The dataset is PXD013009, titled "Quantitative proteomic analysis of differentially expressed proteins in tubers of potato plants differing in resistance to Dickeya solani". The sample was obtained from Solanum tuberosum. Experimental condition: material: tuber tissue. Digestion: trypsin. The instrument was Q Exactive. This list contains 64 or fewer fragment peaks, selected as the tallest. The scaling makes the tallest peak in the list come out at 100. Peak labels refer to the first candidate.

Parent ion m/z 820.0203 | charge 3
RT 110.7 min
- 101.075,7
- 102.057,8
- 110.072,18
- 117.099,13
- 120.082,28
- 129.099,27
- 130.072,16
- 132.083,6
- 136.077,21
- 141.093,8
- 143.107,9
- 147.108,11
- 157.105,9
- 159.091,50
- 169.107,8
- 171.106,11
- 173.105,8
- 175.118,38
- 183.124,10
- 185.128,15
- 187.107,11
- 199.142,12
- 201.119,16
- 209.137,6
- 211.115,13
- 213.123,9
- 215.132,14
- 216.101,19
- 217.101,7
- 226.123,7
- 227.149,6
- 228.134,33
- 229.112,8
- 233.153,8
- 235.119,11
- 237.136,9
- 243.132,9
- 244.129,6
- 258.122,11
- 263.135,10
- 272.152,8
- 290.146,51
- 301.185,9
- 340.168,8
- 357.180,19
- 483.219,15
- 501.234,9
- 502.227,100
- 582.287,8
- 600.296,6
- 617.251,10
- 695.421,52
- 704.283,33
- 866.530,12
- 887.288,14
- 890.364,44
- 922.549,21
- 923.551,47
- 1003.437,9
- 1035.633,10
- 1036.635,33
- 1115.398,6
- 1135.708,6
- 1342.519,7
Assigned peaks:
175.118	y1 +R
290.146	y2 +D
502.227	y4 +PD
617.251	y5 +D
704.283	y6 +S
890.364	y7 +W
1003.437	y8 +L
228.134	b2 +VQ
357.180	b3 +E
1342.519	b12
110.072	immonium H
159.091	immonium W
Candidate: VQEVPHEGAMC[+45.9877]DLLWSDPDDR, 99%
Intensity explained: 38%; Backbone bonds with an ion: 10 of 20; Observed mass: 2457.039 Da; Residues whose order the peaks leave open: V1-Q2, V4-D12, P18-D19